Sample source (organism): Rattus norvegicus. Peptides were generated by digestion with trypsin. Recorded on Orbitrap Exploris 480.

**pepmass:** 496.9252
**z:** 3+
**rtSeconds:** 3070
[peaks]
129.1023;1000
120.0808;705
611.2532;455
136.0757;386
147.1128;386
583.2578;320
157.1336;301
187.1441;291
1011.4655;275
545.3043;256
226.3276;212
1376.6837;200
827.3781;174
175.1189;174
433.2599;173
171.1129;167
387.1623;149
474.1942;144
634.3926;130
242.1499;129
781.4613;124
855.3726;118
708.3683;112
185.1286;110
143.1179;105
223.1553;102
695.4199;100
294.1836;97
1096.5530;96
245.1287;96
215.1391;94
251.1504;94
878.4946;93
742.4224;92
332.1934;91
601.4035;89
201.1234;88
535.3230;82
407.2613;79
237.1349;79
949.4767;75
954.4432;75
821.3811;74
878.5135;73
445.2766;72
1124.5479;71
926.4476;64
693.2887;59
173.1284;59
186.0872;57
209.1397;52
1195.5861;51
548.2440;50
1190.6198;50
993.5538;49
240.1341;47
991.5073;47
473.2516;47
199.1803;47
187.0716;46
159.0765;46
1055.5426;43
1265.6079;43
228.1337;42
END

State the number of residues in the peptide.
Its length is 13 residues.

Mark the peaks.
y1 = 147.1128, y2 = 294.1836, y5 = 535.3230, y6 = 634.3926, y7 = 781.4613, y8 = 878.5135, b3 = 387.1623, b4 = 474.1942, b5 = 611.2532, b7 = 855.3726, b8 = 954.4432, b9 = 1011.4655, b10 = 1124.5479, b11 = 1195.5861, y1-H2O = 129.1023, a5 = 583.2578, a7 = 827.3781, a8 = 926.4476, a10 = 1096.5530, int GLA = 242.1499, imm. F = 120.0808

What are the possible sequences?
#1 RDDSHPFVGLAFK (secure)